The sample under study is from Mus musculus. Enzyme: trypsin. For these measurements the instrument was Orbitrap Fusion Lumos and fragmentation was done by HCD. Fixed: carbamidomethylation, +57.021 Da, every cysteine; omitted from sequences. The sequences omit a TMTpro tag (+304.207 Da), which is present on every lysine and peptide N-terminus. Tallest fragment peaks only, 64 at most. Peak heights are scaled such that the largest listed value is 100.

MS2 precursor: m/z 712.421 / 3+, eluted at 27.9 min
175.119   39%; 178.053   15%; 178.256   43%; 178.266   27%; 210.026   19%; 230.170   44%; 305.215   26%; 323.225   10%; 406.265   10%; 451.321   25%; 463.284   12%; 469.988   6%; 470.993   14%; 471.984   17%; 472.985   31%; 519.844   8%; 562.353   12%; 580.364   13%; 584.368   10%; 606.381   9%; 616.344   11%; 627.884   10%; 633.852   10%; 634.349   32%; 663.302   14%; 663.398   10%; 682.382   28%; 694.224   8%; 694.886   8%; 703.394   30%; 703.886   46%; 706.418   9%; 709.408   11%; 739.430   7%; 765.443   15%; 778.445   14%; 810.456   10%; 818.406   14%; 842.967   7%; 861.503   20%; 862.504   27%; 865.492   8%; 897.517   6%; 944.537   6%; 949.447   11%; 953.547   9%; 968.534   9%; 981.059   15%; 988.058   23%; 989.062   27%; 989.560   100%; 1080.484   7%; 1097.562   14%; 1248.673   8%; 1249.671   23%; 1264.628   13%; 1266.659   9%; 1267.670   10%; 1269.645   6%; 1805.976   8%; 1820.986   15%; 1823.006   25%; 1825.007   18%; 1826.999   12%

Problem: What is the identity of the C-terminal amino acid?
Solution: Lysine, written K.

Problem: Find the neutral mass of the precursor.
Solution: That works out to 2134.241 Da: (m/z − 1.00728) × 3.

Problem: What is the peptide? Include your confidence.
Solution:
1) TTVKESATEEK - confident

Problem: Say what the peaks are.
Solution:
tag ion	305.215
b1	406.265
y1	451.321
b4^2+	519.844
y2-18	562.353
y2	580.364
b5^2+	584.368
b3	606.381
b6^2+	627.884
b7^2+	663.398
precursor-18^3+	706.418
y3	709.408
y8^2+	765.443
b9^2+	778.445
y4	810.456
b10^2+	842.967
y10^2+	865.492
y6	968.534
y7	1097.562